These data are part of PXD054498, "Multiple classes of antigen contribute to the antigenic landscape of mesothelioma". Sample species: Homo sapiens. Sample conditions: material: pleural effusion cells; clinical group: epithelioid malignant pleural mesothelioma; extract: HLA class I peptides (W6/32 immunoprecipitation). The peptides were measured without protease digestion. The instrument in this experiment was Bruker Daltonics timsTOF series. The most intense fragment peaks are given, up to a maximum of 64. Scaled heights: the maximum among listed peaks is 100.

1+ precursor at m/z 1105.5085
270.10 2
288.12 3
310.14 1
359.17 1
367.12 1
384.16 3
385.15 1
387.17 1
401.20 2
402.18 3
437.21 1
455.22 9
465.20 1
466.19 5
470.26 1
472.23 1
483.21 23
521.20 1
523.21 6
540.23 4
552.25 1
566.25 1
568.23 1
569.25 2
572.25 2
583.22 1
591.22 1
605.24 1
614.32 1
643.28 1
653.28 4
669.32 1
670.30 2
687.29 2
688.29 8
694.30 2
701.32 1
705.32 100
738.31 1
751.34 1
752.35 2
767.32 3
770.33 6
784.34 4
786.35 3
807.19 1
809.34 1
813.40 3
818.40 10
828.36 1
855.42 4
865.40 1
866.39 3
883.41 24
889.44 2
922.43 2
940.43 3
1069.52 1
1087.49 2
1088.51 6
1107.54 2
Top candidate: SEALPGDNVGF
Posterior probability: 0.99
Also possible: none close
Modified residues: none; Calculated monoisotopic mass: 1104.5088 Da; Error: -6.8 ppm; Intensity explained: 70%; Measured neutral mass: 1104.501 Da; Residues whose order the peaks leave open: S1-E2, P5-D7
Fragment ions: 705.32 = y7, 818.40 = y8, 889.44 = y9, 288.12 = b3, 401.20 = b4, 670.30 = b7, 784.34 = b8, 883.41 = b9, 940.43 = b10, 687.29 = y7-H2O, 688.29 = y7-NH3, 767.32 = b8-NH3, 865.40 = b9-H2O, 866.39 = b9-NH3, 922.43 = b10-H2O, 855.42 = a9, 1087.49 = precursor-H2O, 270.10 = PGD internal, 483.21 = PGDNV internal, 540.23 = PGDNVG internal